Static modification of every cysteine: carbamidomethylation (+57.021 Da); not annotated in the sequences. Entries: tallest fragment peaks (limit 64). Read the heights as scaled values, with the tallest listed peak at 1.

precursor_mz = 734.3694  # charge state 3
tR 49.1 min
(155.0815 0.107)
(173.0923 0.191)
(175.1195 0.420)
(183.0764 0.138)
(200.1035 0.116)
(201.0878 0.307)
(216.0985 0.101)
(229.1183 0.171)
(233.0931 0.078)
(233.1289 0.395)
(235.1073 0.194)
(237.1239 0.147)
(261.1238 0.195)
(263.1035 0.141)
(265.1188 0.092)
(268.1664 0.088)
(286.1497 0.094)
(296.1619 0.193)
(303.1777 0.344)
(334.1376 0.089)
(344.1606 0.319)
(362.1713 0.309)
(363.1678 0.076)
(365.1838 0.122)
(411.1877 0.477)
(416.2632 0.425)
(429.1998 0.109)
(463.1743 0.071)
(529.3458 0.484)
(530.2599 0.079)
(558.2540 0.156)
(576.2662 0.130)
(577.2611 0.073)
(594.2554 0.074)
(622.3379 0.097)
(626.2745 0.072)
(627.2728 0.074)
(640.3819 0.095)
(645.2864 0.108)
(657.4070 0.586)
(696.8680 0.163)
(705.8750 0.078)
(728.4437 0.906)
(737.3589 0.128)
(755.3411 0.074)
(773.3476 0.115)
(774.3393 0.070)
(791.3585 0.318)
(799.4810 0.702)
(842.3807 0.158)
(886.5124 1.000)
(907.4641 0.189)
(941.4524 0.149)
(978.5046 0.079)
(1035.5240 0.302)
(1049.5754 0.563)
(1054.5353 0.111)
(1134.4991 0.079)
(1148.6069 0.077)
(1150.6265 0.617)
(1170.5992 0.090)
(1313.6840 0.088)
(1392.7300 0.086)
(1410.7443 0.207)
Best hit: EALDFSQPYTYSAAQLIQR
Match confidence: 99%
Alternatives: -
Modifications: none | Calculated monoisotopic mass: 2200.0800 Da | Explained intensity: 82%
Interpreted peaks:
ion	m/z
y(1)	175.1195
y(2)	303.1777
y(3)	416.2632
y(4)	529.3458
y(5)	657.4070
y(6)	728.4437
y(7)	799.4810
y(8)	886.5124
y(9)	1049.5754
y(10)	1150.6265
y(11)	1313.6840
y(12)	1410.7443
y(12)++	705.8750
b(2)	201.0878
b(4)	429.1998
b(5)	576.2662
b(7)	791.3585
y(2)-NH3	286.1497
y(5)-NH3	640.3819
y(12)-H2O	1392.7300
y(12)-H2O++	696.8680
b(2)-H2O	183.0764
b(3)-H2O	296.1619
b(4)-H2O	411.1877
b(5)-H2O	558.2540
b(6)-H2O	645.2864
b(7)-H2O	773.3476
b(7)-NH3	774.3393
a(2)	173.0923
internal AQ	200.1035
internal SQ	216.0985
internal LD	229.1183
internal PY-CO	233.1289
internal FS	235.1073
internal YT-CO	237.1239
internal PY	261.1238
internal DF	263.1035
internal YT	265.1188
internal PYT-H2O	344.1606
internal PYT	362.1713
internal FSQ	363.1678

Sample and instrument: Biological source: Burkholderia sp. H5.7(2011). Conditions of this sample: strain: SRS-46; genome: SAMN08567954; material: cells; treatment: untreated (no uranium); dose: 0 µM uranium; time: 1 day; medium: 4 M medium with 0.04% yeast extract. The digest was prepared with trypsin. Instrument = Q Exactive.